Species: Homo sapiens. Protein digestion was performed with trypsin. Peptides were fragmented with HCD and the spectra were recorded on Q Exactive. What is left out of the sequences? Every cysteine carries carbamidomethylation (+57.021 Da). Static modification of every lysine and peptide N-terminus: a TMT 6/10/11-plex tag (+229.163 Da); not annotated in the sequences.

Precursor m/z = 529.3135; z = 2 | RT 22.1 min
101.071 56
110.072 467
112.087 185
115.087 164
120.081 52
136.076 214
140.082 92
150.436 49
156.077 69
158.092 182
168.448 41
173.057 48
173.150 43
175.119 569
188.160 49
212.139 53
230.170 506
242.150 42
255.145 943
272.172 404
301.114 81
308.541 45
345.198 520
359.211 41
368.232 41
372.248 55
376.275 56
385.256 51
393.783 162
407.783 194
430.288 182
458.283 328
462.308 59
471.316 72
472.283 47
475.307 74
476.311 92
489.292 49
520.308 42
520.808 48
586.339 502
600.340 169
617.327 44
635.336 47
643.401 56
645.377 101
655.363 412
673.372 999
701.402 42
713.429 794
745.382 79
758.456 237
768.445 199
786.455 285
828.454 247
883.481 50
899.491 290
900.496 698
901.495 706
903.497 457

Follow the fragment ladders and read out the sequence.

The neutral mass calculated from the precursor m/z 529.3135 and charge 2+ is 1056.612 Da.

y series, C-terminal end first, starting from the mass of water plus a proton (19.018):
y1 175.119: +156.101 = R
y2 272.172: +97.053 = P
y3 385.256: +113.084 = L/I
y4 472.283: +87.027 = S
y5 600.340: +128.057 = Q
y6 713.429: +113.089 = L/I
Remaining mass between the last y ion and MH+: 344.19 = D with the terminal +229.16

Here is the b series, read from the N-terminus and starting from a proton (1.007):
b1 345.198: +344.191 = D with the terminal +229.16
b2 458.283: +113.085 = L/I
b3 586.339: +128.056 = Q
b4 673.372: +87.033 = S
b5 786.455: +113.083 = L/I
The whole peptide (MH+ - H2O) lies 253.15 above the last b ion, matching a gap that fits P + R (order open)

The match is the peptide DIQSLPR. Its calculated mass is 1056.613 Da. The mass differences alone cannot distinguish L from I.

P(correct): 0.99
Interpreted peaks: imm. Q at 101.071, imm. R-NH3 at 112.087, y1-NH3 at 158.092, y1 at 175.119, tag ion at 230.170, internal-IQ at 242.150, y2-NH3 at 255.145, y2 at 272.172, b1 at 345.198, y3-NH3 at 368.232, y3 at 385.256, a2 at 430.288, b2 at 458.283, y4 at 472.283, parent-H2O++ at 520.308, parent-H2O++ iso1 at 520.808, b3 at 586.339, y5 at 600.340, a4 at 645.377, b4-H2O at 655.363, b4 at 673.372, y6 at 713.429, a5 at 758.456, b5-H2O at 768.445, b5 at 786.455